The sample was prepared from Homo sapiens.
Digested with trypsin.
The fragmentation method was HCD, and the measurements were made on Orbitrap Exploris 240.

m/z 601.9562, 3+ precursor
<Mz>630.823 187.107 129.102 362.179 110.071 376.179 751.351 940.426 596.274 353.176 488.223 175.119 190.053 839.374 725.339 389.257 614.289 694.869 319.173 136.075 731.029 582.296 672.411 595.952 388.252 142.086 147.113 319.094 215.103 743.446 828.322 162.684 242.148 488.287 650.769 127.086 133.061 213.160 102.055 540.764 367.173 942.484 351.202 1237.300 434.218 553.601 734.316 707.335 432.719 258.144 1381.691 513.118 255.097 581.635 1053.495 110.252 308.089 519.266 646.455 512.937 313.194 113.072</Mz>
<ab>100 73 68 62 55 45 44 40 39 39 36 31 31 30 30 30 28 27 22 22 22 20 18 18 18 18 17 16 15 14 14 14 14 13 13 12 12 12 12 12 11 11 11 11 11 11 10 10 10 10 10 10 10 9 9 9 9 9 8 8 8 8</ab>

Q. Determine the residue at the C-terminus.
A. That is arginine (R).

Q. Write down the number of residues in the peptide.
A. Peptide length = 14 residues.

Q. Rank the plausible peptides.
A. EERQAHLTNQYMQR, almost certain, 99%

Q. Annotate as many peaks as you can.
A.
102.055 a1
110.071 immonium H
136.075 immonium Y
175.119 y1
367.173 b6-H2O^2
376.179 b6^2
432.719 b7^2
434.218 y3
595.952 p-H2O^3
596.274 p-NH3^3
614.289 b5
725.339 y5
734.316 b6-NH3
751.351 b6
839.374 y6
940.426 y7